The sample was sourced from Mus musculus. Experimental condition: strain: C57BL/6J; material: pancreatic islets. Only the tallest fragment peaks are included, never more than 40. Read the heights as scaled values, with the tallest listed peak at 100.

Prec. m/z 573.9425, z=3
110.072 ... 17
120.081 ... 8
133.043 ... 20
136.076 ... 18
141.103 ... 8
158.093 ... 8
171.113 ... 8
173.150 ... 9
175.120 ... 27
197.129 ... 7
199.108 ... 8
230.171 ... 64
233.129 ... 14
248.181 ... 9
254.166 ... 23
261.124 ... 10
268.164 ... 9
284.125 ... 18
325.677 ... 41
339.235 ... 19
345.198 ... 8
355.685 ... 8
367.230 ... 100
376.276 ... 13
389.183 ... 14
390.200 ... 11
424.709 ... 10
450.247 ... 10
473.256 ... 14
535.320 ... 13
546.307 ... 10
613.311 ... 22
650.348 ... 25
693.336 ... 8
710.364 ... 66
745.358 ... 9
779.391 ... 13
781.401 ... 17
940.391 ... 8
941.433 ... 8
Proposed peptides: {"[TMT6plex]-HPAN[Deamidated]EC[Carbamidomethyl]APYQFR": "99%"}
Error: +1.1 ppm; Backbone bonds with an ion: 9 of 11; Protein match: Cell cycle control protein 50B (Tmem30b, Q8BHG3); Location: 142-153; Protein's organism: Mus musculus; Measured neutral mass: 1718.806 Da; Residues the ladder does not order: P2-A3, Q10-F11
Assignments: 110.07: H immonium | 120.08: F immonium | 133.04: C(cam) immonium | 136.08: Y immonium | 158.09: y1-NH3 | 175.12: y1 | 230.17: tag ion | 233.13: internal PY-CO | 261.12: internal PY | 268.16: b3(2+) | 284.13: internal PAN[Deamidated] | 325.68: b4(2+) | 339.24: a1 | 355.69: y5(2+) | 367.23: b1 | 389.18: internal PYQ | 390.20: b5(2+) | 450.25: y3 | 535.32: b3 | 613.31: y4 | 650.35: b4 | 693.34: y5-NH3 | 710.36: y5 | 779.39: b5 | 781.40: y6 | 941.43: y7